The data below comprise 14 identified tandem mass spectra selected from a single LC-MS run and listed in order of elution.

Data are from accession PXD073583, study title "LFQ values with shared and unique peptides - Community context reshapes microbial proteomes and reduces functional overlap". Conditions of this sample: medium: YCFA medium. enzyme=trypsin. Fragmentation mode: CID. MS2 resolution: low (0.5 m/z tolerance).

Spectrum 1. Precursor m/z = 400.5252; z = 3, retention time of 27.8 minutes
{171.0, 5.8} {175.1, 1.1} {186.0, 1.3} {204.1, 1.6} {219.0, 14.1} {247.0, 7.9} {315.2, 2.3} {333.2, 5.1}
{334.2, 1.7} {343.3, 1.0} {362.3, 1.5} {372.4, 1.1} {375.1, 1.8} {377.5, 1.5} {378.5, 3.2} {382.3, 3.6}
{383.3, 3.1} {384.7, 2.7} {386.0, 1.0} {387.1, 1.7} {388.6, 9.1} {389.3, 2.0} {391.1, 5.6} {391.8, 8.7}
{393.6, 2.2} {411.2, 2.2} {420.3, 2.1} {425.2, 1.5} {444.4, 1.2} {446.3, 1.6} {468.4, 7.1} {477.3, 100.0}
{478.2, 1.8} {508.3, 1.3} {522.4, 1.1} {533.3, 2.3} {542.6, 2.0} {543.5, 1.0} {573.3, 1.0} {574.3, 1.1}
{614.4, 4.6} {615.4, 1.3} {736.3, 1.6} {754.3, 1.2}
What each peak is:
333.2 → y3+
533.3 → y5+
477.3 → y8++
542.6 → y9++
247.0 → b2+
315.2 → y3-H2O+
468.4 → y8-H2O++
219.0 → a2+
382.3 → a3+
Suggested sequence: DMYKESIEGK
Reliability: high
Mass error: -0.2 ppm

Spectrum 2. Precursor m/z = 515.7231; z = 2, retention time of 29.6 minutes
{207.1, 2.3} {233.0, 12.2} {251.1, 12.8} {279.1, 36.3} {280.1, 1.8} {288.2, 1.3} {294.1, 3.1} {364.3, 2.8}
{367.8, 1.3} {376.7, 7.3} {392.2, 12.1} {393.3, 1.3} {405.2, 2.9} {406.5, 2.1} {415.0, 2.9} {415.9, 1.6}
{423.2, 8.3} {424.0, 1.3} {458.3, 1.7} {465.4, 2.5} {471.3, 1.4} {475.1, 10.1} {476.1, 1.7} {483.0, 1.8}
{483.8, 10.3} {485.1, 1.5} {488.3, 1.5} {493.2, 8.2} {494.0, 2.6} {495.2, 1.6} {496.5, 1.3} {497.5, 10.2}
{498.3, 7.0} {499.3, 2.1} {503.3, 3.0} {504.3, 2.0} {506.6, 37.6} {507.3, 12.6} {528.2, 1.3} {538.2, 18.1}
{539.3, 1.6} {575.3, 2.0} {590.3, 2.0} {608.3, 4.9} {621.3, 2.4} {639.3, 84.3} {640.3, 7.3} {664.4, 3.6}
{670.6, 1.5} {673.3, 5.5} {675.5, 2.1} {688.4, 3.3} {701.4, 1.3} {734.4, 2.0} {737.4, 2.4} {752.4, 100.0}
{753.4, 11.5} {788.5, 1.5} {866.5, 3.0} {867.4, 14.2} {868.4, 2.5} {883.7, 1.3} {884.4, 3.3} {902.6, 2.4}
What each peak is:
294.1 → y2+
423.2 → y3+
538.2 → y4+
639.3 → y5+
752.4 → y6+
376.7 → y6++
867.4 → y7+
279.1 → b2+
392.2 → b3+
493.2 → b4+
608.3 → b5+
737.4 → b6+
884.4 → b7+
405.2 → y3-H2O+
621.3 → y5-H2O+
251.1 → a2+
364.3 → a3+
506.6 → prec-H2O++
393.3 → b3+ 13C
424.0 → y3+ 13C
539.3 → y4+ 13C
640.3 → y5+ 13C
753.4 → y6+ 13C
868.4 → y7+ 13C
Suggested sequence: YDITDEM(ox)K
Reliability: high
Mass error: -0.8 ppm
Protein: Threonine synthase (SAMN02745229_03734, A0A1M6EI46)
Protein's organism: Butyrivibrio fibrisolvens

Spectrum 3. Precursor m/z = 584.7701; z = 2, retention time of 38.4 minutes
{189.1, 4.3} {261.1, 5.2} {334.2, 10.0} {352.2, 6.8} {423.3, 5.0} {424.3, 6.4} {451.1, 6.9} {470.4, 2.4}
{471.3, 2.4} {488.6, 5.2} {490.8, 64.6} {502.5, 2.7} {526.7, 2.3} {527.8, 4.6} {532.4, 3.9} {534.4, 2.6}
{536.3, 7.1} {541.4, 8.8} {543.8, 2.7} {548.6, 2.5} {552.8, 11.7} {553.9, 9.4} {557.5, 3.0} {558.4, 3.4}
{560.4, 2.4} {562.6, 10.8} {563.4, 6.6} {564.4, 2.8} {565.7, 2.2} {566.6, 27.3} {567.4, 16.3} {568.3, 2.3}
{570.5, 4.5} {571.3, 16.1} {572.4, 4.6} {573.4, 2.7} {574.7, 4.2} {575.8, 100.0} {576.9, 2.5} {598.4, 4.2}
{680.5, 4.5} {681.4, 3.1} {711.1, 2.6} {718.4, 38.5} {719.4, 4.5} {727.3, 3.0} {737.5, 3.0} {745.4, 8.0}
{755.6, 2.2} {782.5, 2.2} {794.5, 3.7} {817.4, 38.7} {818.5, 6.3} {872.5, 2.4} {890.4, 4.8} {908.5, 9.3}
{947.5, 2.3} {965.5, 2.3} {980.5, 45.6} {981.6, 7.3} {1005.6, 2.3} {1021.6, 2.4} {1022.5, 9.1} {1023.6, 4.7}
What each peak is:
261.1 → y2+
424.3 → y3+
571.3 → y4+
718.4 → y5+
817.4 → y6+
980.5 → y7+
490.8 → y7++
541.4 → y8++
189.1 → b2+
352.2 → b3+
598.4 → b5+
745.4 → b6+
908.5 → b7+
1022.5 → b8+
334.2 → b3-H2O+
727.3 → b6-H2O+
890.4 → b7-H2O+
423.3 → a4+
575.8 → prec-H2O++
572.4 → y4+ 13C
719.4 → y5+ 13C
818.5 → y6+ 13C
981.6 → y7+ 13C
1023.6 → b8+ 13C
Suggested sequence: STYVM(ox)FYNK
Reliability: high
Mass error: -1.2 ppm
Protein: Multiple sugar transport system substrate-binding protein (SAMN02745229_01938, A0A1M5Z3V3)
Protein's organism: Butyrivibrio fibrisolvens

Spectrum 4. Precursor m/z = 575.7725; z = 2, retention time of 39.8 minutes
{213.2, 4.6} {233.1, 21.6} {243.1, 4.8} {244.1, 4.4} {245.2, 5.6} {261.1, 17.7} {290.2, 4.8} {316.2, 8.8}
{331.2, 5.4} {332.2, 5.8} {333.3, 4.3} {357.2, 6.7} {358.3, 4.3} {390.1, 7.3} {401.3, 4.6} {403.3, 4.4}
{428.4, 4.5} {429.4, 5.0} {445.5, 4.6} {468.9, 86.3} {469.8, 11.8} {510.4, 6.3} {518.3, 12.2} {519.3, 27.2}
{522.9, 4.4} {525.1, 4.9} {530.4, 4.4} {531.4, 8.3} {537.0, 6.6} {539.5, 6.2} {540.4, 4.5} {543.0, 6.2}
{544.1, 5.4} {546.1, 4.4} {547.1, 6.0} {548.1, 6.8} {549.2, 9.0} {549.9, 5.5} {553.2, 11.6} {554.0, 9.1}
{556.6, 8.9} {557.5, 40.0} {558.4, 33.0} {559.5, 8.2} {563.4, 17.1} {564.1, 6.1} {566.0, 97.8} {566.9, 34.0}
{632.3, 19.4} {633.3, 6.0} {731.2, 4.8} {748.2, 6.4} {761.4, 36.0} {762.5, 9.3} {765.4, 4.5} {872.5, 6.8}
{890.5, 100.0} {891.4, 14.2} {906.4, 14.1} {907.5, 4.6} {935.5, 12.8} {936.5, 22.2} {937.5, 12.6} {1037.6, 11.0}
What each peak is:
290.2 → y2+
403.3 → y3+
518.3 → y4+
632.3 → y5+
761.4 → y6+
890.5 → y7+
1037.6 → y8+
261.1 → b2+
390.1 → b3+
519.3 → b4+
872.5 → y7-H2O+
233.1 → a2+
762.5 → y6+ 13C
891.4 → y7+ 13C
Suggested sequence: IFEENDIDR
Reliability: high
Mass error: +0.2 ppm

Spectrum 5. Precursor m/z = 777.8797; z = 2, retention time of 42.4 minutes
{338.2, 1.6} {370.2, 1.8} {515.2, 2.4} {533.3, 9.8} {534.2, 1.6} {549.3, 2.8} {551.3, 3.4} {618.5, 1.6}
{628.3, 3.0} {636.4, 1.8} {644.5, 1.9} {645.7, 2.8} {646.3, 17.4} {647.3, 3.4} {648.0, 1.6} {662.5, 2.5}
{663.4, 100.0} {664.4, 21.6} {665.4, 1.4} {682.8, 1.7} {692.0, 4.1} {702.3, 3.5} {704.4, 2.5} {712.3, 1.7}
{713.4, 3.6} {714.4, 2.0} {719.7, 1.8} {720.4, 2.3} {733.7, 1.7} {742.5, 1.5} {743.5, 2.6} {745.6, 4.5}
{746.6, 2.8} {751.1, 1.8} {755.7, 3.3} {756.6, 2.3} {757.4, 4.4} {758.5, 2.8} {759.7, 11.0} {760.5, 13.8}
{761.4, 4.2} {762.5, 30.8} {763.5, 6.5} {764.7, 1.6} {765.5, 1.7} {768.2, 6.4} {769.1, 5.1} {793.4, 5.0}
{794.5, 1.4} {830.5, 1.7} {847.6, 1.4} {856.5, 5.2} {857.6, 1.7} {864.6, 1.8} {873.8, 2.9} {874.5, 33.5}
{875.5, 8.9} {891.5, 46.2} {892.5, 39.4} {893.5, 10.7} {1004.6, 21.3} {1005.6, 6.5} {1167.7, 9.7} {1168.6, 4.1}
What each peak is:
338.2 → y2+
663.4 → y5+
762.5 → y6+
891.5 → y7+
1004.6 → y8+
1167.7 → y9+
692.0 → y12++
551.3 → b6+
793.4 → b8+
549.3 → y4-NH3+
533.3 → b6-H2O+
646.3 → b7-H2O+ or y5-NH3+
874.5 → b9-H2O+ or y7-NH3+
534.2 → b6-H2O+ 13C
763.5 → y6+ 13C
794.5 → b8+ 13C
1005.6 → y8+ 13C
1168.6 → y9+ 13C
Suggested sequence: ATGGTYIEVPNNYR
Reliability: high
Mass error: -1.7 ppm

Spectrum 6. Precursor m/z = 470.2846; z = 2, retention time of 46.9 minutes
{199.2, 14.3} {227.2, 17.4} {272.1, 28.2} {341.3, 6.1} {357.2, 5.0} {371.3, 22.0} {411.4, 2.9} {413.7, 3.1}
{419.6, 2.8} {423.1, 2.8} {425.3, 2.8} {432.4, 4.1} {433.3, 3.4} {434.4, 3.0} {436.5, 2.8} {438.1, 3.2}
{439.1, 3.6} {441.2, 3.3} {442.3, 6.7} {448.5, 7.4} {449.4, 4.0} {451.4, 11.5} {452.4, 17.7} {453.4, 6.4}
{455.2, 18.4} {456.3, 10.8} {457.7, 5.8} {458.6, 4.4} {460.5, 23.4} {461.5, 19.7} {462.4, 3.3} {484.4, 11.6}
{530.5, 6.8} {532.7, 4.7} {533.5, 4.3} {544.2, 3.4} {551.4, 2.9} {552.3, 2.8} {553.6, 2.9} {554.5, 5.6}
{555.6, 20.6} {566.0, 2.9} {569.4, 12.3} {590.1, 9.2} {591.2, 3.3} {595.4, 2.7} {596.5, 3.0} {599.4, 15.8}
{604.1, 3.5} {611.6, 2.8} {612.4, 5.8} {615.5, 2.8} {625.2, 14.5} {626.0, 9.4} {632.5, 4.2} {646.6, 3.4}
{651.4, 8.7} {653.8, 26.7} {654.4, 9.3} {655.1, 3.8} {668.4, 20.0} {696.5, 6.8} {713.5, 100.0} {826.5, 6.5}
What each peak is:
272.1 → y2+
371.3 → y3+
484.4 → y4+
599.4 → y5+
713.5 → y6+
826.5 → y7+
227.2 → b2+
341.3 → b3+
456.3 → b4+
569.4 → b5+
668.4 → b6+
696.5 → y6-NH3+
551.4 → b5-H2O+
651.4 → b6-NH3+
199.2 → a2+
Suggested sequence: ILNDLVPR
Reliability: high
Mass error: -0.3 ppm
Protein: Glycosyltransferase involved in cell wall bisynthesis (SAMN02745229_01339, A0A1M5XWH5)
Protein's organism: Butyrivibrio fibrisolvens

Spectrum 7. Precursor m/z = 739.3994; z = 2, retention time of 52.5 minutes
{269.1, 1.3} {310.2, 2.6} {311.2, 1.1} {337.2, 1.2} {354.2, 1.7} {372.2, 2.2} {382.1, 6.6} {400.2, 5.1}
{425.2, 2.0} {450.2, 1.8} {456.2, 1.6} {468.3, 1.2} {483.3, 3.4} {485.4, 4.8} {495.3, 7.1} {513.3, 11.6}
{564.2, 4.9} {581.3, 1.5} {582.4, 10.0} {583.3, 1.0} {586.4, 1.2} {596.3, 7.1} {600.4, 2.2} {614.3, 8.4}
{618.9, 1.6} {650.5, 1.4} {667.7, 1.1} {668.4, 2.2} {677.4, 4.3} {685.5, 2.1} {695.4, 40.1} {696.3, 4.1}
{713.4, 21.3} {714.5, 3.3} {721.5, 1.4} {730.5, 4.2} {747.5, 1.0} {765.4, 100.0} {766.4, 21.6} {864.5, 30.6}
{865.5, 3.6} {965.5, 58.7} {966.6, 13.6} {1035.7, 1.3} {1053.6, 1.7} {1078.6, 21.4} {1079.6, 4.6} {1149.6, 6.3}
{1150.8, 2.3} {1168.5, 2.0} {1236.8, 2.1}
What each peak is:
310.2 → y2+
425.2 → y3+
581.3 → y5+
668.4 → y6+
765.4 → y7+
864.5 → y8+
965.5 → y9+
483.3 → y9++
1078.6 → y10+
1149.6 → y11+
1236.8 → y12+
400.2 → b5+
513.3 → b6+
614.3 → b7+
713.4 → b8+
1168.5 → b13+
564.2 → y5-NH3+
382.1 → b5-H2O+
495.3 → b6-H2O+
596.3 → b7-H2O+
695.4 → b8-H2O+
372.2 → a5+
485.4 → a6+
685.5 → a8+
730.5 → prec-H2O++
696.3 → b8-H2O+ 13C
714.5 → b8+ 13C
766.4 → y7+ 13C
865.5 → y8+ 13C
966.6 → y9+ 13C
1079.6 → y10+ 13C
Suggested sequence: AGLSAITVPSGVDYK
Reliability: high
Mass error: +1.2 ppm
Protein: PTS system, fructose-specific IIC component (SAMN02745229_00588, A0A1M5TQ28)
Protein's organism: Butyrivibrio fibrisolvens

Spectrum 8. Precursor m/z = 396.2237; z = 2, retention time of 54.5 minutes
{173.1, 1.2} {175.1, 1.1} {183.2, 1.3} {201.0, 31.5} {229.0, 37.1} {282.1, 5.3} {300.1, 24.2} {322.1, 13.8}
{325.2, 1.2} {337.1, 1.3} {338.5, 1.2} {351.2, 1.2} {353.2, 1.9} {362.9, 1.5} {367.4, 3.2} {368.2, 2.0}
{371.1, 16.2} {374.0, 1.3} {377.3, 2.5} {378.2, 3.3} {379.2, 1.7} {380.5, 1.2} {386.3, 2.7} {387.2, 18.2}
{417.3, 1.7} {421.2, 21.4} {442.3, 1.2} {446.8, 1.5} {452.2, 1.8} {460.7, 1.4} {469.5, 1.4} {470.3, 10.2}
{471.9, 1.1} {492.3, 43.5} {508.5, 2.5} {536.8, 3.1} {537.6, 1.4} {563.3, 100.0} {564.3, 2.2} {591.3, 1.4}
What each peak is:
322.1 → y2+
421.2 → y3+
492.3 → y4+
563.3 → y5+
229.0 → b2+
300.1 → b3+
371.1 → b4+
470.3 → b5+
282.1 → b3-H2O+
201.0 → a2+
387.2 → prec-H2O++
564.3 → y5+ 13C
Suggested sequence: DLAAVFR
Reliability: high
Mass error: -1.1 ppm

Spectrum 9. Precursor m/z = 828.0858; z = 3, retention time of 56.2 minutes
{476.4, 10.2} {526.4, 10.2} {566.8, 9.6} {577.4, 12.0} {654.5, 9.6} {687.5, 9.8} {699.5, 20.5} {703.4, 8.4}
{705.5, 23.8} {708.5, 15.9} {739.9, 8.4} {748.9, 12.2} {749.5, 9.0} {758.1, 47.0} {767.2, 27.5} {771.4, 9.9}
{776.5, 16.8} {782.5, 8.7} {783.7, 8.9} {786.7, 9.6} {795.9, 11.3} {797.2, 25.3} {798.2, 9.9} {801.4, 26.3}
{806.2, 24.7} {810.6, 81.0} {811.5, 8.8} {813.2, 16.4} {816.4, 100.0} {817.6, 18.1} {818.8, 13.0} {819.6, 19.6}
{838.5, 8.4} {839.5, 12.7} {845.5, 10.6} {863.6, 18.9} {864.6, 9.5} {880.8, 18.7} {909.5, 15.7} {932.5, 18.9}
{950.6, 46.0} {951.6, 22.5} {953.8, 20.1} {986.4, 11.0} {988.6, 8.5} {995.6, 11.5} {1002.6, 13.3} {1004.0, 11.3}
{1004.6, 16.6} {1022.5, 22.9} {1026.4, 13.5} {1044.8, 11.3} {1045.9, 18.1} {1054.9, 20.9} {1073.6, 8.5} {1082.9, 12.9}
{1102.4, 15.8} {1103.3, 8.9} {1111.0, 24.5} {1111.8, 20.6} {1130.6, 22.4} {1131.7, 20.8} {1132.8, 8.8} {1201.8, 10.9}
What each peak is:
476.4 → y4+
577.4 → y5+
705.5 → y6+
776.5 → y7+
863.6 → y8+
950.6 → y9+
767.2 → b15++
810.6 → b16++
953.8 → b19++
1004.0 → b20++
687.5 → y6-H2O+
758.1 → b15-H2O++
864.6 → y8+ 13C
951.6 → y9+ 13C
Suggested sequence: ISSAIHSVDTAYSTVSSAQTTLSR
Reliability: fairly high
Mass error: +0.3 ppm
Protein: RND family efflux transporter, MFP subunit (SAMN02745229_03661, A0A1M6E4U2)
Protein's organism: Butyrivibrio fibrisolvens

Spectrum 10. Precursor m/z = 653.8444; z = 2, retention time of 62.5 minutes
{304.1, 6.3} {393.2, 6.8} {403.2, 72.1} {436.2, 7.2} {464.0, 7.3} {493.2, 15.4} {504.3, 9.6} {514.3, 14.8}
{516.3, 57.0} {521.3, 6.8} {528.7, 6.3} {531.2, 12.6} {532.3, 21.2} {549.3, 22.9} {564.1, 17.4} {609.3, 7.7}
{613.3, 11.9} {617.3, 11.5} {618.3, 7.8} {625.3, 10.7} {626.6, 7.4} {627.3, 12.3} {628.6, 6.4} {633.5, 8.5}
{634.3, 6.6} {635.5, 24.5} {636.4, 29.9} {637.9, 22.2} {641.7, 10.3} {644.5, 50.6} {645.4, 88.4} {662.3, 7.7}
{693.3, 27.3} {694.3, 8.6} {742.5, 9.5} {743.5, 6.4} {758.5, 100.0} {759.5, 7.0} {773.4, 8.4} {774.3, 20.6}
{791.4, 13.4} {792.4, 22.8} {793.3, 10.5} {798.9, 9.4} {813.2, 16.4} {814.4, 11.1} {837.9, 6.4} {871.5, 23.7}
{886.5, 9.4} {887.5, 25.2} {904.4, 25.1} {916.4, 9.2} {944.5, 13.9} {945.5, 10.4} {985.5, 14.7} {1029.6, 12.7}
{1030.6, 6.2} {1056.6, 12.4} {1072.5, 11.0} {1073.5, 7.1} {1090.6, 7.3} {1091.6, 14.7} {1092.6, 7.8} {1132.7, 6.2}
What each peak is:
403.2 → y3+
516.3 → y4+
645.4 → y5+
758.5 → y6+
871.5 → y7+
985.5 → y8+
1056.6 → y9+
528.7 → y9++
436.2 → b4+
549.3 → b5+
662.3 → b6+
791.4 → b7+
904.4 → b8+
1132.7 → b10+
627.3 → y5-H2O+
304.1 → b3-H2O+
531.2 → b5-H2O+
532.3 → b5-NH3+
773.4 → b7-H2O+
774.3 → b7-NH3+
886.5 → b8-H2O+
887.5 → b8-NH3+
521.3 → a5+
644.5 → prec-H2O++
759.5 → y6+ 13C
Suggested sequence: YSANLLELPMR
Reliability: high
Mass error: -0.7 ppm
Protein: Beta-galactosidase (SAMN02745229_02533, A0A1M5ZPK9)
Protein's organism: Butyrivibrio fibrisolvens

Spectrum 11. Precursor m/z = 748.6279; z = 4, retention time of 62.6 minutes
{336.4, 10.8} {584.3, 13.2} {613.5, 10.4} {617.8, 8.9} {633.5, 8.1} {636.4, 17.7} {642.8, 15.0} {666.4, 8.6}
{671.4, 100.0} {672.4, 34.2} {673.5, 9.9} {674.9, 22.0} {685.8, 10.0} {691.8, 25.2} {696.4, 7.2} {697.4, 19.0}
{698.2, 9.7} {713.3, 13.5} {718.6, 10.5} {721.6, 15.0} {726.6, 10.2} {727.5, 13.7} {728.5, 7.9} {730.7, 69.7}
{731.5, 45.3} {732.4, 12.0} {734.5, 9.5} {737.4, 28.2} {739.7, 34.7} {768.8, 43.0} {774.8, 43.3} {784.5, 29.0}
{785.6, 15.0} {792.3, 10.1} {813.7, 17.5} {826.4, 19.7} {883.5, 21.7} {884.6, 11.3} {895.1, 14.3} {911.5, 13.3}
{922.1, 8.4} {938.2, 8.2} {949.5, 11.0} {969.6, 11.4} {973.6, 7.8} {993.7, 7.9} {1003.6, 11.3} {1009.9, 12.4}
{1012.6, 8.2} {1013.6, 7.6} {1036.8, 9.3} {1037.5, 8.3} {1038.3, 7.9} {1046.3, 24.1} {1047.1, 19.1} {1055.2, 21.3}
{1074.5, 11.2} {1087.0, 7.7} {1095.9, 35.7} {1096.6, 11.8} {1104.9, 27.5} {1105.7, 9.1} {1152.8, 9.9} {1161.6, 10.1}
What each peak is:
671.4 → y7+
336.4 → y7++
784.5 → y8+
883.5 → y9+
1012.6 → y10+
813.7 → y16++
993.7 → y20++
922.1 → y26+++
633.5 → b11++
1055.2 → b19++
672.4 → y7+ 13C
785.6 → y8+ 13C
884.6 → y9+ 13C
Suggested sequence: DIQTYHTFTGTTEPVNSSEVIPAVTGVK
Reliability: fairly high
Mass error: -1.6 ppm
Protein: RND family efflux transporter, MFP subunit (SAMN02745229_03661, A0A1M6E4U2)
Protein's organism: Butyrivibrio fibrisolvens

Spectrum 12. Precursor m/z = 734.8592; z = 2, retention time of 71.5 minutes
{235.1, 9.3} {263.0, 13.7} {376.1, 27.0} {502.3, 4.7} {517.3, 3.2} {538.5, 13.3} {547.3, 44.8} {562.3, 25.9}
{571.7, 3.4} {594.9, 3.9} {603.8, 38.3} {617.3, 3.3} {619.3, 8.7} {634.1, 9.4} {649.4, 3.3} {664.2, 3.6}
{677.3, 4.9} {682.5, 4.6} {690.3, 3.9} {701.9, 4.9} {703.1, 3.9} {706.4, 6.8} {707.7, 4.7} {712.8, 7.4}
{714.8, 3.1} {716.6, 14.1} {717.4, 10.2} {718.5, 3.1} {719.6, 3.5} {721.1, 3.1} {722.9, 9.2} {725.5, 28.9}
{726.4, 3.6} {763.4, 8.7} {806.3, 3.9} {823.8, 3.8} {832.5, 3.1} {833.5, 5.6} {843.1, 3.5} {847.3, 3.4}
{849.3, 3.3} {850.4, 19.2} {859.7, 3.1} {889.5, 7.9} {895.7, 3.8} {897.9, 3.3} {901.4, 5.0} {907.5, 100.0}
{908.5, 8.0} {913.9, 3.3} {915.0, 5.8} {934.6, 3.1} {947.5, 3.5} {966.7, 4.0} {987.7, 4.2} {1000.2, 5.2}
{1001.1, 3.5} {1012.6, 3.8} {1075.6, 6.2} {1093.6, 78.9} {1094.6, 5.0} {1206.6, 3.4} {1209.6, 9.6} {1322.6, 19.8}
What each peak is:
502.3 → y4+
649.4 → y5+
763.4 → y6+
850.4 → y7+
907.5 → y8+
1093.6 → y9+
547.3 → y9++
1206.6 → y10+
603.8 → y10++
677.3 → y11++
263.0 → b2+
376.1 → b3+
562.3 → b4+
619.3 → b5+
706.4 → b6+
1209.6 → b10+
1322.6 → b11+
832.5 → y7-H2O+
833.5 → y7-NH3+
889.5 → y8-H2O+
1075.6 → y9-H2O+
538.5 → y9-H2O++
235.1 → a2+
908.5 → y8+ 13C
1094.6 → y9+ 13C
Suggested sequence: DFIWGSNM(ox)ELLK
Reliability: high
Mass error: -2.0 ppm
Protein: Endoglucanase (SAMN02745229_00776, A0A1M5UXA3)
Protein's organism: Butyrivibrio fibrisolvens

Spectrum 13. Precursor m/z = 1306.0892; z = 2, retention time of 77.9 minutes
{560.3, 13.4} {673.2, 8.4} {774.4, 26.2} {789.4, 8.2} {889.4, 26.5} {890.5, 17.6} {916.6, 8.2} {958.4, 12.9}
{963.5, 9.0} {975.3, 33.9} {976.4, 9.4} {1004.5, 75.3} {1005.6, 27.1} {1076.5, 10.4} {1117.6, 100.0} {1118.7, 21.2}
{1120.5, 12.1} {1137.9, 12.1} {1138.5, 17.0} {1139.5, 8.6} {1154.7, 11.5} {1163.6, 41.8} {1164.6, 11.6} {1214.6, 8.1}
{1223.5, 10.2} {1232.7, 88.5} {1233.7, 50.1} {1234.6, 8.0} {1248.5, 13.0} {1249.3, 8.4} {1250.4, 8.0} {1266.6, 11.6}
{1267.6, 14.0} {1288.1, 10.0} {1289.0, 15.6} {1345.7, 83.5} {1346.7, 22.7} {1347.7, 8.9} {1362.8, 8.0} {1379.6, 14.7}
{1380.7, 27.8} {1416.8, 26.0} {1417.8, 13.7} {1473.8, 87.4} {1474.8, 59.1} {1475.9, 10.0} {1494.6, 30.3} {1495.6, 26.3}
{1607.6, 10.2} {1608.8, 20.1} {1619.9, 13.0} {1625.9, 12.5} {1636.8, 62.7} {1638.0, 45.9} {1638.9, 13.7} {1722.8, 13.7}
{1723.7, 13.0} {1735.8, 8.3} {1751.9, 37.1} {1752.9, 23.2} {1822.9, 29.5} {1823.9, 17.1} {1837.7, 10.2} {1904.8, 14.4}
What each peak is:
560.3 → y5+
774.4 → y7+
889.4 → y8+
1004.5 → y9+
1117.6 → y10+
1232.7 → y11+
1345.7 → y12+
1416.8 → y13+
1473.8 → y14+
1636.8 → y15+
1751.9 → y16+
1822.9 → y17+
1163.6 → y22++
789.4 → b7+
975.3 → b9+
1138.5 → b10+
1266.6 → b12+
1379.6 → b13+
1494.6 → b14+
1607.6 → b15+
1722.8 → b16+
1837.7 → b17+
1214.6 → y11-H2O+
1120.5 → b10-H2O+
1248.5 → b12-H2O+
890.5 → y8+ 13C
976.4 → b9+ 13C
1005.6 → y9+ 13C
1118.7 → y10+ 13C
1139.5 → b10+ 13C
1233.7 → y11+ 13C
1346.7 → y12+ 13C
1417.8 → y13+ 13C
1474.8 → y14+ 13C
1495.6 → b14+ 13C
1638.0 → y15+ 13C
1723.7 → b16+ 13C
1752.9 → y16+ 13C
1823.9 → y17+ 13C
Suggested sequence: WVGEDSDADYGALDIDDTLQDGLK
Reliability: high
Mass error: +1.1 ppm
Protein: UDP-N-acetylmuramoyl-tripeptide--D-alanyl-D-alanine ligase (murF, A0A1M5Z744)
Protein's organism: Butyrivibrio fibrisolvens

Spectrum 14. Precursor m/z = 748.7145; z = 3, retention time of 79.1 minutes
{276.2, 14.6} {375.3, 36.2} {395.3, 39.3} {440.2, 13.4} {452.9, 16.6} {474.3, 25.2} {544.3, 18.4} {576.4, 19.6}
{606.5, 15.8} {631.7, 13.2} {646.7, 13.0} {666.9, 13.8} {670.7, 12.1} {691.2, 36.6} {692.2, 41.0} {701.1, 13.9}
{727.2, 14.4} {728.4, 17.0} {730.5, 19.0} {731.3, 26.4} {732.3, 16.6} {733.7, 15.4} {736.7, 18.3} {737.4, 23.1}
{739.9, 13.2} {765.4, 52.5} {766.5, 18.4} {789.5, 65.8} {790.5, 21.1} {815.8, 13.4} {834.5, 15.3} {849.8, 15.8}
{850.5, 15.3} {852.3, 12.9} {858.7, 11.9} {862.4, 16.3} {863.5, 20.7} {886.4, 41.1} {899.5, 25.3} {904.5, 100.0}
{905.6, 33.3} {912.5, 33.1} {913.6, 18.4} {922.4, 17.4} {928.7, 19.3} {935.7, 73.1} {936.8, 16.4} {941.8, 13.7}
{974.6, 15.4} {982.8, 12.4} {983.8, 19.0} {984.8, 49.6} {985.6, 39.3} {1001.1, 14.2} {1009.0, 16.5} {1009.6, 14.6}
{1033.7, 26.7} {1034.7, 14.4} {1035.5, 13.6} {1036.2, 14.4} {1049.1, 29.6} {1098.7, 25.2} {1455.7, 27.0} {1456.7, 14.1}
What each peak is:
276.2 → y2+
375.3 → y3+
474.3 → y4+
789.5 → y7+
395.3 → y7++
904.5 → y8+
452.9 → y8++
1033.7 → y9+
631.7 → y11++
666.9 → y12++
984.8 → y17++
440.2 → b3+
765.4 → b6+
912.5 → b7+
1098.7 → b9+
606.5 → b10++
670.7 → b11++
1455.7 → b12+
728.4 → b12++
886.4 → b15++
935.7 → b16++
737.4 → a6+
766.5 → b6+ 13C
790.5 → y7+ 13C
905.6 → y8+ 13C
913.6 → b7+ 13C
1034.7 → y9+ 13C
1456.7 → b12+ 13C
Suggested sequence: YIYPEVFADLEDPFAVVTR
Reliability: high
Mass error: +3.0 ppm
Protein: Iron complex transport system substrate-binding protein (SAMN02745229_03671, A0A1M6E6J7)
Protein's organism: Butyrivibrio fibrisolvens